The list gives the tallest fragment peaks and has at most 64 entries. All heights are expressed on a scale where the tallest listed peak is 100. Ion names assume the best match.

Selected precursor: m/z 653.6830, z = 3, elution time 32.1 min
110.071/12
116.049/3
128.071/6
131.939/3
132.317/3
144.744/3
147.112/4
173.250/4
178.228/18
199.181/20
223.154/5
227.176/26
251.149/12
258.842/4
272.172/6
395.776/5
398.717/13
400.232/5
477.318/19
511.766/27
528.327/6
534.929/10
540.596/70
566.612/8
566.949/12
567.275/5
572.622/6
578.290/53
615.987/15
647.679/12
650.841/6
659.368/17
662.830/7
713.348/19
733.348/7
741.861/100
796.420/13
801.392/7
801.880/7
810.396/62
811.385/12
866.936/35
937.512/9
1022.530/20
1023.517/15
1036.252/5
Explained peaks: imm H at 110.071; a(2)+ at 199.181; internal LH-CO at 223.154; b(2)+ at 227.176; internal LH at 251.149; y(2)+ at 272.172; y(6)++ at 398.717; y(3)+ at 400.232; b(4)+ at 477.318; y(8)++ at 511.766; y(4)+ at 528.327; y(14)+++ at 540.596; y(9)-NH3++ at 567.275; y(15)+++ at 578.290; y(16)+++ at 615.987; parent-H2O+++ at 647.679; b(12)++ at 650.841; y(5)+ at 659.368; y(11)++ at 662.830; y(12)++ at 713.348; y(13)-NH3++ at 733.348; y(13)++ at 741.861; y(6)+ at 796.420; y(14)-H2O++ at 801.392; y(14)-NH3++ at 801.880; y(14)++ at 810.396; y(15)++ at 866.936; b(9)+ at 937.512; y(8)+ at 1022.530
Suggested sequence: LILHGTSSQPEHMKQPR
Confidence: 99%
Modifications: none
Formula: C84H139N27O25S
Calculated monoisotopic mass: 1958.0156 Da
Precursor error: +5.9 ppm
Matched intensity: 83%
Bond coverage: 12 of 16
Protein: Neuroendocrine convertase 1 (Pcsk1, P63239)
Position in protein: 589-605
Organism: Mus musculus
Precursor neutral mass: 1958.027 Da
Order taken from the database: S7-Q9, P10-E11, P16-R17

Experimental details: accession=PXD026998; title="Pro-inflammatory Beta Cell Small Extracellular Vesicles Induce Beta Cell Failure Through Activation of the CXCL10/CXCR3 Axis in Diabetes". Taxon: Mus musculus. Sample details: strain: MIN6; material: small extracellular vesicles from beta cells; treatment: pro-inflammatory cytokines. Peptides were generated by digestion with trypsin. Data were collected with HCD fragmentation on Orbitrap Fusion Lumos.